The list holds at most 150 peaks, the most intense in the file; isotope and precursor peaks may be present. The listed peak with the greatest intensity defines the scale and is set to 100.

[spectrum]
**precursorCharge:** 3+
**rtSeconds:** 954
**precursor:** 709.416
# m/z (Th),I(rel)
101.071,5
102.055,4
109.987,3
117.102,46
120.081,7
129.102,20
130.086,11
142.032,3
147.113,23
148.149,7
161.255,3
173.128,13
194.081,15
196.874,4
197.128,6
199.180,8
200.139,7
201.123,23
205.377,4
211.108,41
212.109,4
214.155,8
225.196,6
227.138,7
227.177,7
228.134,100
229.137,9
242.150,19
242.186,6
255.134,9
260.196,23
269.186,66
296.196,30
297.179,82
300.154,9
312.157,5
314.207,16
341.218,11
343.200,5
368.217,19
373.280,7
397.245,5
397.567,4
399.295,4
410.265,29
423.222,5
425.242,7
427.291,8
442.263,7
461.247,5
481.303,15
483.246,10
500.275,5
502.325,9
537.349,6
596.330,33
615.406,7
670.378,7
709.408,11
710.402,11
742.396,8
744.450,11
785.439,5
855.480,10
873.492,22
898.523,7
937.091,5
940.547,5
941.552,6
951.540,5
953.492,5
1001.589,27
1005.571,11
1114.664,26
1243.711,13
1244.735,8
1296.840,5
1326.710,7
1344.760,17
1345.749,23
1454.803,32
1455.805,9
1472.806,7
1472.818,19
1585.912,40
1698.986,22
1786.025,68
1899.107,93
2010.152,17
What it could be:
1) VQLSLLQTELKEEIELLK	almost certain, 99%
Calculated mass: 2125.2246 Da; Explained intensity: 60%; Backbone bonds with an ion: 16 of 17; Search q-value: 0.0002; Measured neutral mass: 2125.226 Da
Peaks accounted for:
- imm. Q, 101.07
- imm. E, 102.06
- y1-H2O, 129.10
- y1-NH3, 130.09
- y1, 147.11
- LS-CO internal, 173.13
- LL-CO internal, 199.18
- a2, 200.14
- LS internal, 201.12
- b2-NH3, 211.11
- b2-NH3 M+1, 212.11
- QL-CO internal, 214.16
- LL internal, 227.18
- b2, 228.13
- b2 M+1, 229.14
- QL internal, 242.15
- y2-H2O, 242.19
- y2, 260.20
- LSL-H2O internal, 296.20
- LSL internal, 314.21
- b3, 341.22
- LQT internal, 343.20
- y3, 373.28
- LSLL internal, 427.29
- QLSL internal, 442.26
- y4, 502.33
- y5, 615.41
- y6, 744.45
- y7-H2O, 855.48
- y7, 873.49
- y8, 1001.59
- y17-NH3^2, 1005.57
- y9, 1114.66
- y10, 1243.71
- y11, 1344.76
- y12-H2O, 1454.80
- y12-H2O M+1, 1455.81
- y12, 1472.82
- y13, 1585.91
- y14, 1698.99
- y15, 1786.03
- y16, 1899.11

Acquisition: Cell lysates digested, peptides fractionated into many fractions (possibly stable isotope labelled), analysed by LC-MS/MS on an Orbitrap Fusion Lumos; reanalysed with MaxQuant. Sample details: material: cells. Cleaved with trypsin. Spectra from Orbitrap Fusion Lumos.